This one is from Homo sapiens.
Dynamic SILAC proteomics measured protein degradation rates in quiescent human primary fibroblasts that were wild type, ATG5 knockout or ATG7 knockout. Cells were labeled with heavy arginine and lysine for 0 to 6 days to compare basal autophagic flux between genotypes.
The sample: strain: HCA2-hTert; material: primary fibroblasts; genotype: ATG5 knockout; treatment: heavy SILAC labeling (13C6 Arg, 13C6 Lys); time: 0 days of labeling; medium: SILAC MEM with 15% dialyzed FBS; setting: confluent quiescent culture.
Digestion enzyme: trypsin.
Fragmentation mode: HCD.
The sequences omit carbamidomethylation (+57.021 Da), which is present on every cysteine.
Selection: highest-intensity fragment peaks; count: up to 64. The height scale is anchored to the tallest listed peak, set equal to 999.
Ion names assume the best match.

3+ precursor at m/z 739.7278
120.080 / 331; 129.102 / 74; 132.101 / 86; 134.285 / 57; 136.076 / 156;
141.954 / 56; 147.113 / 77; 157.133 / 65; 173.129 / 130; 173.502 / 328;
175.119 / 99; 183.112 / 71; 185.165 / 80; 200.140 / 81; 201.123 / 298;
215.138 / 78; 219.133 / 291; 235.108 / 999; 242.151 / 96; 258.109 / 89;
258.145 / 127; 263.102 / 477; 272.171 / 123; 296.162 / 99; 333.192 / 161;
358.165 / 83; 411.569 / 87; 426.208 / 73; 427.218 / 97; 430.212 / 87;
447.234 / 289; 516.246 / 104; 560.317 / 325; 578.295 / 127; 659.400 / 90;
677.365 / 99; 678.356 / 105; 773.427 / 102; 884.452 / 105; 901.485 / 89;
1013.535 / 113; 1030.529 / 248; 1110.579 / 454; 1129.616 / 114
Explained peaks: 147.113 (y1 +K) | 333.192 (y2 +W) | 447.234 (y3 +N) | 560.317 (y4 +L) | 773.427 (y6 +NV) | 901.485 (y7 +Q) | 1030.529 (y8 +E) | 263.102 (b2 +DF) | 129.102 (y1-H2O) | 430.212 (y3-NH3) | 884.452 (y7-NH3) | 516.246 (b5-H2O) | 235.108 (a2) | 215.138 (int LT) | 258.109 (int EQ) | 258.145 (int TGV) | 120.080 (Imm-F)
First choice: DFLTGVLDNLVEQNVLNWK
How sure: 99%
Modifications: none
Chemical formula: C101H157N25O31
Precursor error: +6.2 ppm
Intensity explained: 51%
Organism: Homo sapiens